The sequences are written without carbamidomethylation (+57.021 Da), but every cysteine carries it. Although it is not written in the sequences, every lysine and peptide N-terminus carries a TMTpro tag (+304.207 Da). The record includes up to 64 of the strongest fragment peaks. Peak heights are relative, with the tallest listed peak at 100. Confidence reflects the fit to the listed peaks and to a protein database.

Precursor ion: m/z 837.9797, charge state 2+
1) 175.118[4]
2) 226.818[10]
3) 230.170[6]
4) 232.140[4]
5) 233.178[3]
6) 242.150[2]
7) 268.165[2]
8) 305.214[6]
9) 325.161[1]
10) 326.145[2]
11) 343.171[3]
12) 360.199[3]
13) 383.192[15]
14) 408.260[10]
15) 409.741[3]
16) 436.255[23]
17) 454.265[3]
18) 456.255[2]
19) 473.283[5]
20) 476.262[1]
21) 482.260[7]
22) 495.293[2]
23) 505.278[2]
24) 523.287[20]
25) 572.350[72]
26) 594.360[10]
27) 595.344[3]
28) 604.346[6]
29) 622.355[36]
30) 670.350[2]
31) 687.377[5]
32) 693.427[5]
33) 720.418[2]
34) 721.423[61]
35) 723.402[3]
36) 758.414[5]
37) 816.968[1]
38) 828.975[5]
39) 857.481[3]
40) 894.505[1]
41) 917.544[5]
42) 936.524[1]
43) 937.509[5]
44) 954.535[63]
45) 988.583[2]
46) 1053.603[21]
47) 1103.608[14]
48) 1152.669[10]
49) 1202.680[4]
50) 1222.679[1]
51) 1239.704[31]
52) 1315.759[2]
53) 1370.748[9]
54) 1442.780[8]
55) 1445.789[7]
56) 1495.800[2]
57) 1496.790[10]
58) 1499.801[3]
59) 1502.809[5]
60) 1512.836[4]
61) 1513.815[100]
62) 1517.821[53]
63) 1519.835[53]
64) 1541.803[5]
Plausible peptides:
  MSVVPVADVLQGR (99%)
Modifications: only the fixed ones; Elemental formula: C67[13C]7H128N18[15N]2O21S; Calculated monoisotopic mass: 1673.9459 Da; Matched intensity: 62%; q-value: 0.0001
Fragment annotation:
1) 175.118[4] [y(1)]
2) 226.818[10] [unknown]
3) 230.170[6] [unknown]
4) 232.140[4] [y(2)]
5) 233.178[3] [unknown]
6) 242.150[2] [internal LQ]
7) 268.165[2] [internal PVA]
8) 305.214[6] [cleaved tag]
9) 325.161[1] [unknown]
10) 326.145[2] [unknown]
11) 343.171[3] [y(3)-NH3]
12) 360.199[3] [y(3)]
13) 383.192[15] [internal PVAD]
14) 408.260[10] [a(1)]
15) 409.741[3] [unknown]
16) 436.255[23] [b(1)]
17) 454.265[3] [unknown]
18) 456.255[2] [y(4)-NH3]
19) 473.283[5] [y(4)]
20) 476.262[1] [unknown]
21) 482.260[7] [internal PVADV]
22) 495.293[2] [a(2)]
23) 505.278[2] [b(2)-H2O]
24) 523.287[20] [b(2)]
25) 572.350[72] [y(5)]
26) 594.360[10] [a(3)]
27) 595.344[3] [internal PVADVL]
28) 604.346[6] [b(3)-H2O]
29) 622.355[36] [b(3)]
30) 670.350[2] [y(6)-NH3]
31) 687.377[5] [y(6)]
32) 693.427[5] [a(4)]
33) 720.418[2] [unknown]
34) 721.423[61] [b(4)]
35) 723.402[3] [unknown]
36) 758.414[5] [y(7)]
37) 816.968[1] [unknown]
38) 828.975[5] [parent-H2O²⁺]
39) 857.481[3] [y(8)]
40) 894.505[1] [unknown]
41) 917.544[5] [b(6)]
42) 936.524[1] [y(9)-H2O]
43) 937.509[5] [y(9)-NH3]
44) 954.535[63] [y(9)]
45) 988.583[2] [b(7)]
46) 1053.603[21] [y(10)]
47) 1103.608[14] [b(8)]
48) 1152.669[10] [y(11)]
49) 1202.680[4] [b(9)]
50) 1222.679[1] [y(12)-NH3]
51) 1239.704[31] [y(12)]
52) 1315.759[2] [b(10)]
53) 1370.748[9] [unknown]
54) 1442.780[8] [unknown]
55) 1445.789[7] [unknown]
56) 1495.800[2] [unknown]
57) 1496.790[10] [unknown]
58) 1499.801[3] [unknown]
59) 1502.809[5] [unknown]
60) 1512.836[4] [unknown]
61) 1513.815[100] [unknown]
62) 1517.821[53] [unknown]
63) 1519.835[53] [unknown]
64) 1541.803[5] [unknown]

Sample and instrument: The proteins had been digested by trypsin. Acquisition was done on Orbitrap Fusion Lumos.